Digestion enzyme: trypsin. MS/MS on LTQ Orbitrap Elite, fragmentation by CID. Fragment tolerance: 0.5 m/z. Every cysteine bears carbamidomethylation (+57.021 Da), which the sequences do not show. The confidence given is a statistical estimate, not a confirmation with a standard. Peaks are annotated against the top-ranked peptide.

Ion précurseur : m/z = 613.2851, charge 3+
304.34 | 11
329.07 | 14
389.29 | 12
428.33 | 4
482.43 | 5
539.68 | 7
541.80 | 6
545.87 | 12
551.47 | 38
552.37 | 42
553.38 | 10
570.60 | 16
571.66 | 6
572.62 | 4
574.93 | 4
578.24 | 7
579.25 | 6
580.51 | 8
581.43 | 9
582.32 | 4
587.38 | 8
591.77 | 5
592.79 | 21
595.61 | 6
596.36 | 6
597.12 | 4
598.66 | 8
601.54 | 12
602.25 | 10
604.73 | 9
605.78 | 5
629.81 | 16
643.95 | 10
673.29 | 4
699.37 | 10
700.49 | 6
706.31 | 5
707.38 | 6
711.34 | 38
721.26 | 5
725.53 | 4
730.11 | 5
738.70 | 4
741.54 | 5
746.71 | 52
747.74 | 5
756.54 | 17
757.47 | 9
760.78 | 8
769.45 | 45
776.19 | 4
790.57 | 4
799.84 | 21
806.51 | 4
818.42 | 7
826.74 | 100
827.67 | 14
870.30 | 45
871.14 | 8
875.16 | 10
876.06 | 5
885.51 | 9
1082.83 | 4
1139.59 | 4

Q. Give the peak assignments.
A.
m/z 389.29: y3 +TIR
m/z 552.37: y4 +Y
m/z 699.37: y5 +F
m/z 756.54: y6 +G
m/z 885.51: y7 +E
m/z 711.34: y11(2+)
m/z 746.71: y12(2+) +A
m/z 826.74: y13(2+) +C
m/z 551.47: y13(3+)
m/z 870.30: y14(2+) +S
m/z 580.51: y14(3+)
m/z 581.43: b5
m/z 541.80: b9(2+)
m/z 1139.59: b10 +G
m/z 570.60: b10(2+)
m/z 643.95: b11(2+) +F
m/z 725.53: b12(2+) +Y
m/z 553.38: y4 M+1
m/z 582.32: b5 M+1
m/z 757.47: y6 M+1

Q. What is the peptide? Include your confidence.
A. VSCAYKEDEGFYTIR (99%)

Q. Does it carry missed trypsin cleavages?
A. 1, on the C-terminal side of K6.

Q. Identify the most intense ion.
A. The ion observed at m/z 826.74 is y13(2+). It represents the last 13 residues (CAYKEDEGFYTIR), charge 2+.

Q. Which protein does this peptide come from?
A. Myomesin-3 (Myom3, A2ABU4), residues 333 to 347.